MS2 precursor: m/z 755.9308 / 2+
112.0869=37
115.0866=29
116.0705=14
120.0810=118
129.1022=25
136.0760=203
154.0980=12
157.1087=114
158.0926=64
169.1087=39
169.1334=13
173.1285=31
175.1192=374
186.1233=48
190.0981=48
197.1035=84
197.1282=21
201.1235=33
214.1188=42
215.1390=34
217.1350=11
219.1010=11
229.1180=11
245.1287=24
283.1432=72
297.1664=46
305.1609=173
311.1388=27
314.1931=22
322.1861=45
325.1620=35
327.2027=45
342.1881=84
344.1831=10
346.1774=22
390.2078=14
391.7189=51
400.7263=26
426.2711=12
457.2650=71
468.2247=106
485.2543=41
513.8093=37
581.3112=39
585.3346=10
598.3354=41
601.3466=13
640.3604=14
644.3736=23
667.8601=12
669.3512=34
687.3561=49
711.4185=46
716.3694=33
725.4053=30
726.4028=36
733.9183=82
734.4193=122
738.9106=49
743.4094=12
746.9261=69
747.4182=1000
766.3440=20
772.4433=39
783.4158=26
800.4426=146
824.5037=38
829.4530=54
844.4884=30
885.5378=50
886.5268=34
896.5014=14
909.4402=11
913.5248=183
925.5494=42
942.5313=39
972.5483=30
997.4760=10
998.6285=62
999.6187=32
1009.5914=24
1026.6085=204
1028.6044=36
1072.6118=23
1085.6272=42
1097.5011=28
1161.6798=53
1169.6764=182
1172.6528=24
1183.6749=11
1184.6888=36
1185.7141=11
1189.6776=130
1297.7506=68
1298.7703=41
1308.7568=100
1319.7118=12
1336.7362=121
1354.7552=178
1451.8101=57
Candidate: RGQPFTIILYFR
Est. probability: 0.99
Close rivals: none found
Calculated monoisotopic mass: 1509.8456 Da
Error: +0.9 ppm
Cleavages seen: 10 of 11
Organism: Homo sapiens
Precursor neutral mass: 1509.847 Da
Interpreted peaks:
| m/z | ion |
|---|---|
| 175.1192 | y1 |
| 322.1861 | y2 |
| 485.2543 | y3 |
| 598.3354 | y4 |
| 711.4185 | y5 |
| 824.5037 | y6 |
| 925.5494 | y7 |
| 1072.6118 | y8 |
| 1169.6764 | y9 |
| 585.3346 | y9^2 |
| 1354.7552 | y11 |
| 342.1881 | b3 |
| 687.3561 | b6 |
| 344.1831 | b6^2 |
| 800.4426 | b7 |
| 400.7263 | b7^2 |
| 913.5248 | b8 |
| 457.2650 | b8^2 |
| 1026.6085 | b9 |
| 513.8093 | b9^2 |
| 1189.6776 | b10 |
| 1336.7362 | b11 |
| 157.1087 | y1-18 |
| 158.0926 | y1-17 |
| 305.1609 | y2-17 |
| 468.2247 | y3-17 |
| 581.3112 | y4-17 |
| 640.3604 | y10-18^2 |
| 197.1035 | b2-17 |
| 325.1620 | b3-17 |
| 669.3512 | b6-18 |
| 783.4158 | b7-17 |
| 391.7189 | b7-18^2 |
| 896.5014 | b8-17 |
| 1009.5914 | b9-17 |
| 1172.6528 | b10-17 |
| 1319.7118 | b11-17 |
| 314.1931 | a3 |
| 772.4433 | a7 |
| 1161.6798 | a10 |
| 746.9261 | precursor-18^2 |
| 747.4182 | precursor-17^2 |
| 197.1282 | internal TI-18 |
| 215.1390 | internal TI |
| 217.1350 | internal PF-28 |
| 245.1287 | internal PF |
| 283.1432 | internal YF-28 |
| 311.1388 | internal YF |
| 346.1774 | internal PFT |
| 112.0869 | immonium R-17 |
| 120.0810 | immonium F |
| 136.0760 | immonium Y |

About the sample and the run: The sample was obtained from Homo sapiens. The protease here was trypsin. The technique used to fragment the peptides was HCD.